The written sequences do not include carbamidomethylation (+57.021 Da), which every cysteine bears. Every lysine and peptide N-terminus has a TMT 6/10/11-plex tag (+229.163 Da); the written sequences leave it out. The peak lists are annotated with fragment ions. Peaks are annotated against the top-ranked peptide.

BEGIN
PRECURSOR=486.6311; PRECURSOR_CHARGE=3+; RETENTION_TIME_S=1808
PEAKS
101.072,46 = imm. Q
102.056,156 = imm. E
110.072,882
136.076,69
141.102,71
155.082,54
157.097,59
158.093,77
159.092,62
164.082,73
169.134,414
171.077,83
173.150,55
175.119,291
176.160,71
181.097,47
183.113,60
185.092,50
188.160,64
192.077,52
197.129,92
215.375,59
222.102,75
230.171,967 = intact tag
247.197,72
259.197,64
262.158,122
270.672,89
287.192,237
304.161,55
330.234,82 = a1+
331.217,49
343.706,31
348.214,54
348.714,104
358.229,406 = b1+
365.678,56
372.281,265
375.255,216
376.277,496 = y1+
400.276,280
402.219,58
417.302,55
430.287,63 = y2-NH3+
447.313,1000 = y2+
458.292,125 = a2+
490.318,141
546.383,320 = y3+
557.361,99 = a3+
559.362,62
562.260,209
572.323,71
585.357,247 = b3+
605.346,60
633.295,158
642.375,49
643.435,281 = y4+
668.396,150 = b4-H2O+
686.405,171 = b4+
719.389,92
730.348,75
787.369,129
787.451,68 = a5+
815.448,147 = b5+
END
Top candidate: QQVTEPVAK
Match confidence: very high
Modifications: only the fixed ones; Chemical formula: C59[13C]8H114N14[15N]2O19; Mass error: +4.1 ppm; Matched intensity: 46%; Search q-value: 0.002; Species: Mus musculus; Measured neutral mass: 1456.871 Da; Stretches of unproven order: Q2-V3

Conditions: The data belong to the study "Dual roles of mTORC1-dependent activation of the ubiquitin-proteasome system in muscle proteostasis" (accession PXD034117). organism=Mus musculus. Cleaved with trypsin. The instrument used was Q Exactive HF.